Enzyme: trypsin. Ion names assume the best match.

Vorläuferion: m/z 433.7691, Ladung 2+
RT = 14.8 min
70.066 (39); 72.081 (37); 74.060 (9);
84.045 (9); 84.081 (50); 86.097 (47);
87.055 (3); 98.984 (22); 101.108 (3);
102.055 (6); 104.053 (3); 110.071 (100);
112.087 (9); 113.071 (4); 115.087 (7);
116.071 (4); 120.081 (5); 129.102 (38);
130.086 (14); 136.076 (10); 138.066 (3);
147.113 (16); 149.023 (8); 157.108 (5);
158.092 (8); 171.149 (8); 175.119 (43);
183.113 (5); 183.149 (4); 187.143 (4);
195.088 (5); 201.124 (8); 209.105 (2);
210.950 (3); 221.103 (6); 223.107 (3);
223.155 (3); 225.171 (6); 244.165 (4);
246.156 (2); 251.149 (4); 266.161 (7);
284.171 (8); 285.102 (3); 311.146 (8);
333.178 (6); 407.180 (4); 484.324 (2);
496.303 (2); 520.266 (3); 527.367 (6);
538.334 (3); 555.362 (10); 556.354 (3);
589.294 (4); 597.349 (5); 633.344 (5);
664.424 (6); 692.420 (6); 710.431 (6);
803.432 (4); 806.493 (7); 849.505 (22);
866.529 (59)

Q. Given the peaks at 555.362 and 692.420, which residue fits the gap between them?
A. Gap of 137.058 observed, consistent with residue mass 137.059 for histidine (H).

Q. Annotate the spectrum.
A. 175.119 (y1 +R) | 496.303 (y4 +LAH) | 597.349 (y5 +T) | 710.431 (y6 +L) | 484.324 (b4) | 555.362 (b5 +A) | 692.420 (b6 +H) | 157.108 (y1-H2O) | 158.092 (y1-NH3) | 538.334 (b5-NH3) | 527.367 (a5) | 664.424 (a6) | 866.529 (parent) | 74.060 (imm T) | 86.097 (imm L/I) | 110.071 (imm H) | 112.087 (imm R-NH3)

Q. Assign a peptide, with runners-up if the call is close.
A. RLTLAHR - 99%

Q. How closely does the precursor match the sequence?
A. Calc. m/z 433.7696, error -1.1 ppm.